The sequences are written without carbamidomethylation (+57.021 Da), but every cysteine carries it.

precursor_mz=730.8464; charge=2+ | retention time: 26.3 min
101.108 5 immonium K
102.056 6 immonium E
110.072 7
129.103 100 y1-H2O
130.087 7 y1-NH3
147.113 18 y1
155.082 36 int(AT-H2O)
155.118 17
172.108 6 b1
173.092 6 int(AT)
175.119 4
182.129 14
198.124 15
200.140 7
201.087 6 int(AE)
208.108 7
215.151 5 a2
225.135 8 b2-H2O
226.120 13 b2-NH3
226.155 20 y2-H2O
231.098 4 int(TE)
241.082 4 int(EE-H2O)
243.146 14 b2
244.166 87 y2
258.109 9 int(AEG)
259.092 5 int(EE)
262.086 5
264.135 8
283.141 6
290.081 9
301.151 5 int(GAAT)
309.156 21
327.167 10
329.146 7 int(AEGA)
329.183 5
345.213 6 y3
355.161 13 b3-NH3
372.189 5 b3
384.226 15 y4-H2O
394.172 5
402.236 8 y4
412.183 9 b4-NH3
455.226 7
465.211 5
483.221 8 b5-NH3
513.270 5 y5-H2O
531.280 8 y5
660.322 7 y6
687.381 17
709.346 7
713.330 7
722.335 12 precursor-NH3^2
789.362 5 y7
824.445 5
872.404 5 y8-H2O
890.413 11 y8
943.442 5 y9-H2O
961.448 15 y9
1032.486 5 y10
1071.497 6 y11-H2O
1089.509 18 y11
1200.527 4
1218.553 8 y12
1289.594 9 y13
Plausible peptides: {"(carb)-KAEGAATEEEGTPK": "99%"}
Modified residues: carbamylation on the N-terminus | Explained intensity: 74% | Cleavages seen: 13 of 13 | Protein match: Brain acid soluble protein 1 (BASP1, P80723) | Residues: 25-38

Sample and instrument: The specimen is from Homo sapiens. The study proposes a Null-Test strategy based on random matching to check whether peptide identification algorithms in shotgun proteomics tend to make mistakes or over-fit, validating target-decoy FDR estimation. A single human shotgun proteomics run is provided as test data. Shotgun proteomics of human sample analysed on a Q Exactive. The sample: method: shotgun proteomics, Q Exactive. Proteins were digested with trypsin. The fragments were produced by HCD.